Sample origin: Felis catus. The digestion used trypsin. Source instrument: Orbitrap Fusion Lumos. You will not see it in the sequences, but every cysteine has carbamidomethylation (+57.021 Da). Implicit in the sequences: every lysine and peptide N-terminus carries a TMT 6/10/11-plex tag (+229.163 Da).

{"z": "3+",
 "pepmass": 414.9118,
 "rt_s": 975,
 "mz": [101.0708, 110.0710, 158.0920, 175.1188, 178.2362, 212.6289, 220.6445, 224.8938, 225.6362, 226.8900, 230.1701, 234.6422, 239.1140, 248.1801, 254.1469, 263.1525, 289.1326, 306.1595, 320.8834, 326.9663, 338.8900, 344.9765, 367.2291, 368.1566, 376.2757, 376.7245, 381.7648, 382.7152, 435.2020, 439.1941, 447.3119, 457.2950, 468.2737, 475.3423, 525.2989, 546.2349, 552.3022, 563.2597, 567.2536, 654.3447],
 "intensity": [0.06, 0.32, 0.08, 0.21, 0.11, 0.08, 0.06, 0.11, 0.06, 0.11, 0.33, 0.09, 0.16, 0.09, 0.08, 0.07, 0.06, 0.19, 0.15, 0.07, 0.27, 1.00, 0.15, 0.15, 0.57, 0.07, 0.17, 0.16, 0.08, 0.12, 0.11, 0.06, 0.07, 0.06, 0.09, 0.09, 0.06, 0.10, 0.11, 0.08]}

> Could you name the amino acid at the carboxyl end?
It is lysine (K).

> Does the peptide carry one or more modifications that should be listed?
Modifications to report: none.

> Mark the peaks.
376.2757: y1; 475.3423: y2; 367.2291: b1; 468.2737: b2; 234.6422: b2 2+; 525.2989: b3; 263.1525: b3 2+; 654.3447: b4; 225.6362: b2-H2O 2+; 254.1469: b3-H2O 2+; 110.0710: imm. H; 230.1701: whole tag

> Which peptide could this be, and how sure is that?
1. HTGENVK: near certain

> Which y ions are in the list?
y1 and y2.

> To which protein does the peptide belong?
Cordon-bleu ubiquitin-like domain-containing protein (COBLL1, A0ABI7ZK83), residues 898 to 904.

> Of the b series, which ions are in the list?
b1, b2, b3 and b4.